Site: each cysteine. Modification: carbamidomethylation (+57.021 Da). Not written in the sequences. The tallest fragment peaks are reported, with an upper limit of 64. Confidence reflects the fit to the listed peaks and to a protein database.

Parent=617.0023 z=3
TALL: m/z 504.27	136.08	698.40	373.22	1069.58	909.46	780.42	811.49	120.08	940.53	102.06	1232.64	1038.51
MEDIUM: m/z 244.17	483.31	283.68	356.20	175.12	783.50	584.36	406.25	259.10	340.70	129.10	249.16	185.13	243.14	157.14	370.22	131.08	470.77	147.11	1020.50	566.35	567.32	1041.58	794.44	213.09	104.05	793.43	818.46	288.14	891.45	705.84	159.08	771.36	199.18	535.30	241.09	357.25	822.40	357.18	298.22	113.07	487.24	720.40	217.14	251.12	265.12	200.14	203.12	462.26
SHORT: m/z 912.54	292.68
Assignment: RVNLTNLEEYIMPTR
Confidence: 99%
Alternatives: none found
Modified residues: none
Calculated mass: 1847.9564 Da
Matched intensity: 82%
Backbone bonds with an ion: 11 of 14
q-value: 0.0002
Protein's organism: Carnobacterium divergens
Observed mass: 1847.985 Da
Residues the ladder does not order: R1-N3, P13-T14
Peak assignments: 102.06 imm. E, 104.05 imm. M, 120.08 b(2)-NH3 2+, 136.08 imm. Y, 175.12 y(1), 241.09 internal-EE-H2O, 243.14 internal-LE, 259.10 internal-EE, 283.68 b(5)-H2O 2+, 292.68 b(5) 2+, 340.70 b(6)-H2O 2+, 356.20 y(3)-NH3, 357.18 internal-NLE, 370.22 b(3), 373.22 y(3), 406.25 b(7) 2+, 462.26 b(8)-NH3 2+, 470.77 b(8) 2+, 483.31 b(4), 487.24 y(4)-NH3, 504.27 y(4), 535.30 b(9) 2+, 566.35 b(5)-H2O, 584.36 b(5), 698.40 b(6), 780.42 y(6), 783.50 a(7), 811.49 b(7), 891.45 y(7)-H2O, 909.46 y(7), 912.54 a(8), 940.53 b(8), 1020.50 y(8)-H2O, 1038.51 y(8), 1041.58 a(9), 1069.58 b(9), 1232.64 b(10)

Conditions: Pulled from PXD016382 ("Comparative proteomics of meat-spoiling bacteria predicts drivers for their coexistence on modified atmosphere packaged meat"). The protease used was trypsin. Acquired on Q Exactive HF-X with HCD.